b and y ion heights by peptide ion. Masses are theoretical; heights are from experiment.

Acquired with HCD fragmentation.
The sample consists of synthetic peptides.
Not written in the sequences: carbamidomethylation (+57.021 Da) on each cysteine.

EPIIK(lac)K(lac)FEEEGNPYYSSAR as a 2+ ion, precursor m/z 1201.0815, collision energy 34
175.119 54 y1+
227.103 13 b2+
333.188 17 y3+
340.187 17 b3+
420.220 53 y4+
453.271 16 b4+
583.283 27 y5+
653.387 19 b5+
843.400 86 y7+
1014.464 57 y9+
1143.506 55 y10+
1272.549 45 y11+
1401.592 44 y12+
1548.660 100 y13+
1748.776 45 y14+
1948.892 27 y15+

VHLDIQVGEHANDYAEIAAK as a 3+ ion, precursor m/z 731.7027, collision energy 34
147.113 49 y1+
218.150 25 y2+
237.135 100 b2+
289.187 25 y3+
350.219 26 b3+
402.271 15 y4+
465.246 14 b4+
578.330 7 b5+
694.826 7 y13++
706.388 10 b6+
714.847 6 b13++
765.414 8 y7+
831.897 10 b15++
896.418 13 b16++
922.445 12 y17++
978.987 9 y18++
991.521 8 b9+
994.484 13 y9+
1065.521 18 y10+
1202.580 9 y11+
1388.644 17 y13+

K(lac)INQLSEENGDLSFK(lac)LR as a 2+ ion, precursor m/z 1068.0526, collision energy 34
175.119 100 y1+
288.203 24 y2+
314.207 88 b2+
428.250 34 b3+
488.319 22 y3+
556.309 61 b4+
635.388 21 y4+
722.420 39 y5+
835.504 54 y6+
1007.552 39 y8+
1121.595 25 y9+
1250.638 24 y10+
1379.680 32 y11+
1466.712 64 y12+
1579.796 22 y13+

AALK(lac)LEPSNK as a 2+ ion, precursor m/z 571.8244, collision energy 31
143.081 25 b2+
147.113 22 y1+
256.166 18 b3+
261.156 13 y2+
344.187 6 y6++
348.188 8 y3+
398.234 1 b7++
444.245 12 y7++
445.241 100 y4+
456.282 16 b4+
500.787 22 y8++
569.366 3 b5+
574.283 23 y5+
687.367 87 y6+
698.408 1 b6+
887.483 45 y7+
1000.567 16 y8+
1071.604 1 y9+

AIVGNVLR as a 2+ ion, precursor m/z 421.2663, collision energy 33
175.119 100 y1+
185.128 17 b2+
284.197 8 b3+
288.203 7 y2+
341.218 8 b4+
387.271 61 y3+
455.261 4 b5+

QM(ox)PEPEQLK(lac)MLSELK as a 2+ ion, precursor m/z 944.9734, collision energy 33
147.113 100 y1+
260.197 21 y2+
276.101 64 b2+
476.271 55 y4+
589.356 37 y5+
720.396 34 y6+
920.512 32 y7+
1161.655 27 y9+
1387.750 65 y11+
1613.845 43 y13+

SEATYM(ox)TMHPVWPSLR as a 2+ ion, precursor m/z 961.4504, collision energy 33
175.119 44 y1+
217.082 19 b2+
288.119 16 b3+
389.167 16 b4+
472.288 47 y4+
658.367 15 y5+
854.488 100 y7+
991.547 22 y8+

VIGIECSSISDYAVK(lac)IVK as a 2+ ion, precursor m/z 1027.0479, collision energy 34
147.113 13 y1+
213.160 38 b2+
246.181 16 y2+
270.181 100 b3+
359.265 24 y3+
559.381 50 y4+
658.450 36 y5+
729.487 25 y6+
892.550 27 y7+
1094.609 95 y9+
1207.693 35 y10+
1294.725 47 y11+
1381.757 33 y12+

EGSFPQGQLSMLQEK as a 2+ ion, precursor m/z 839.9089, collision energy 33
147.113 23 y1+
187.071 6 b2+
274.103 33 b3+
276.155 12 y2+
404.214 10 y3+
517.298 16 y4+
518.225 3 b5+
629.827 59 y11++
648.339 11 y5+
703.361 9 y12++
735.371 35 y6+
848.455 23 y7+
976.513 7 y8+
1033.535 63 y9+
1161.593 18 y10+
1258.646 100 y11+

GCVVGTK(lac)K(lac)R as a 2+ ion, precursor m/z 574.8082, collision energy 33
175.119 9 y1+
317.128 1 b3+
338.703 1 y4++
367.214 1 y5++
375.235 4 y2+
416.196 1 b4+
416.748 3 y6++
466.282 1 y7++
473.218 2 b5+
574.265 1 b6+
575.351 5 y3+
676.399 12 y4+
733.420 100 y5+
774.381 1 b7+
832.489 73 y6+
931.557 30 y7+

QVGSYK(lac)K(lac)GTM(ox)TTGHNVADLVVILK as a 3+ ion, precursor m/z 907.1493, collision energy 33
147.113 67 y1+
187.144 15 y3++
228.134 53 b2+
260.197 100 y2+
285.156 21 b3+
372.188 10 b4+
373.281 83 y3+
468.245 6 b7++
472.349 57 y4+
535.251 22 b5+
610.872 11 y11++
639.382 6 y12++
684.502 18 y6+
689.906 8 y13++
735.367 7 b6+
740.430 14 y14++
799.529 12 y7+
813.948 17 y15++
864.472 13 y16++
870.566 29 y8+
892.982 71 y17++
935.483 14 b7+
969.634 19 y9+
993.040 73 y18++
1018.473 7 b18++
1075.015 14 b19++
1083.677 35 y10+
1093.099 32 y19++
1218.146 8 y21++
1220.736 16 y11+
1246.657 30 y22++
1277.758 32 y12+
1378.805 15 y13+
1479.853 11 y14+

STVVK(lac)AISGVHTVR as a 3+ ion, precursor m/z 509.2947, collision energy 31
175.119 40 y1+
189.087 61 b2+
256.651 16 y4++
274.187 16 y2+
288.155 34 b3+
306.185 2 y5++
334.696 7 y6++
375.235 29 y3+
378.212 38 y7++
387.224 10 b4+
434.754 25 y8++
470.272 57 y9++
512.294 39 y4+
570.330 87 y10++
576.325 1 b11++
587.340 5 b5+
611.362 7 y5+
619.864 23 y11++
626.848 1 b12++
658.377 2 b6+
668.384 42 y6+
669.399 29 y12++
676.383 19 b13++
755.416 100 y7+
868.500 46 y8+
939.537 72 y9+
1139.653 12 y10+
1238.722 1 y11+

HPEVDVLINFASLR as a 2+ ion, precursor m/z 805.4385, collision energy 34
175.119 71 y1+
235.119 100 b2+
288.203 7 y2+
364.162 5 b3+
375.235 5 y3+
446.272 5 y4+
463.230 5 b4+
593.341 6 y5+
677.325 5 b6+
707.383 27 y6+
736.909 11 y13++
790.409 18 b7+
820.468 39 y7+
903.493 12 b8+
933.552 59 y8+
1017.536 4 b9+
1032.620 56 y9+
1147.647 57 y10+
1246.715 88 y11+
1375.758 79 y12+
1472.811 70 y13+

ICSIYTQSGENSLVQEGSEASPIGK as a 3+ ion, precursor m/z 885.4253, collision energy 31
147.113 40 y1+
159.113 1 y3++
204.134 63 y2+
274.122 57 b2+
317.218 8 y3+
361.154 25 b3+
414.271 100 y4+
474.238 29 b4+
501.303 25 y5+
551.772 5 y11++
572.340 48 y6+
637.301 22 b5+
701.383 16 y7+
788.415 13 y8+
845.436 63 y9+
866.408 14 b7+
974.479 22 y10+
1009.487 13 y20++
1010.461 2 b9+
1102.537 41 y11+
1201.606 13 y12+
1271.092 1 y24++
1314.690 8 y13+
1340.579 14 b12+